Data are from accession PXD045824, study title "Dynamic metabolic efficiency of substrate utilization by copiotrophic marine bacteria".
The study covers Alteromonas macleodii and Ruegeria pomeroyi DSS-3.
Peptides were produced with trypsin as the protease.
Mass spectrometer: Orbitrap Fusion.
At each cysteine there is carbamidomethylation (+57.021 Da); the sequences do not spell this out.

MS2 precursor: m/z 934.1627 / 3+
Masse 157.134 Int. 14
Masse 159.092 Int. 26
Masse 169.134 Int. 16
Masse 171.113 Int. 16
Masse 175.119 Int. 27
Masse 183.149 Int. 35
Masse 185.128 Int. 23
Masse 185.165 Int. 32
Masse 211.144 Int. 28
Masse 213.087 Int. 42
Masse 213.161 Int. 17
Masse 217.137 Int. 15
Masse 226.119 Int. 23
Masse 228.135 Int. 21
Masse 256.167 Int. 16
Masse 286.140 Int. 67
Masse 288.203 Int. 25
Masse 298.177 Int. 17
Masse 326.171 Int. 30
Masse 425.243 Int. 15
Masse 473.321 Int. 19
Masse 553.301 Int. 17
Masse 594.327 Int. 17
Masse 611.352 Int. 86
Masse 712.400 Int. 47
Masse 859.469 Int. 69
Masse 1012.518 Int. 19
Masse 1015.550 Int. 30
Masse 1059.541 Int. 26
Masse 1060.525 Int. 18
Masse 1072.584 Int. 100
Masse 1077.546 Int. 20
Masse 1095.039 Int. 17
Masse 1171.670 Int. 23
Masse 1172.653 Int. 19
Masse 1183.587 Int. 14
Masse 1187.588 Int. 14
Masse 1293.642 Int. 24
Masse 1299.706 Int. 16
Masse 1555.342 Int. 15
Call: ALAMTGFNASLPDIVQVGGVFTPPELR - 90%
Monoisotopic mass: 2799.4629 Da
Error: +1.2 ppm
Matched intensity: 70%
Bonds covered: 11 of 26
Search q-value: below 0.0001
From protein: Acetyltransferase, GNAT family (SPO3628, Q5LMD6)
Observed mass: 2799.466 Da
Residues the ladder does not order: A1-L2, M4-L11, P12-V15, Q16-V17, G19-V20, P23-E25
Assignments:
157.134  a2
175.119  y1
183.149  LP-CO internal
185.128  b2
185.165  IV-CO internal
211.144  LP internal
213.087  PD internal
213.161  IV internal
228.135  VQ internal
256.167  b3
288.203  y2
298.177  SLP internal
326.171  LPD internal
425.243  PDIV internal
553.301  PDIVQ internal
594.327  y5-NH3
611.352  y5
712.400  y6
859.469  y7
1015.550  y9
1059.541  b11-H2O
1060.525  b11-NH3
1072.584  y10
1077.546  b11
1299.706  y12